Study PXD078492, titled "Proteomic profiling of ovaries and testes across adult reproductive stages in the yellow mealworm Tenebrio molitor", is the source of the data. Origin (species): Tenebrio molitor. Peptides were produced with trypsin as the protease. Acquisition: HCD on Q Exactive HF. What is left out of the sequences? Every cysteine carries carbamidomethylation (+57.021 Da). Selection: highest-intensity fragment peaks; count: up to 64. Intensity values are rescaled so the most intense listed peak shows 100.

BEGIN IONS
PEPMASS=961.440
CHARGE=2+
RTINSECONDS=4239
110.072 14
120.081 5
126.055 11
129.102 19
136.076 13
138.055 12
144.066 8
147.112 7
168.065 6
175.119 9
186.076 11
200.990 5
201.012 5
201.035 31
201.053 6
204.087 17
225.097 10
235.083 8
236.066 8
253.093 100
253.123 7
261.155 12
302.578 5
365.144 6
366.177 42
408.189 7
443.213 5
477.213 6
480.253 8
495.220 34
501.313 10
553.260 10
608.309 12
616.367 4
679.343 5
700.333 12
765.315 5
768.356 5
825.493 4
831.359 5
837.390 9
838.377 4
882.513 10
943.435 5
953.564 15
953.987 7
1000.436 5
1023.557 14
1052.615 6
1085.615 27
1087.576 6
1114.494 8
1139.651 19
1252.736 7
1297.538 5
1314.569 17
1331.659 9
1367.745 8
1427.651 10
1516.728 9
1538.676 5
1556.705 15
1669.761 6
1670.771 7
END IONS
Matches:
1. DHIEIAENYHFYENK (prob. 99%)
Bond coverage: 12 of 14; Order taken from the database: D1-H2, Y12-E13
Ion assignments: 147.112 y1 | 261.155 y2 | 553.260 y4 | 700.333 y5 | 837.390 y6 | 1000.436 y7 | 1114.494 y8 | 1314.569 y10 | 1427.651 y11 | 1556.705 y12 | 1669.761 y13 | 253.093 b2 | 366.177 b3 | 495.220 b4 | 608.309 b5 | 679.343 b6 | 831.359 b13 2+ | 129.102 y1-H2O | 1297.538 y10-NH3 | 1538.676 y12-H2O | 235.083 b2-H2O | 477.213 b4-H2O | 225.097 a2 | 443.213 EIAE internal | 110.072 immonium H | 120.081 immonium F | 136.076 immonium Y | 1670.771 y13 isotope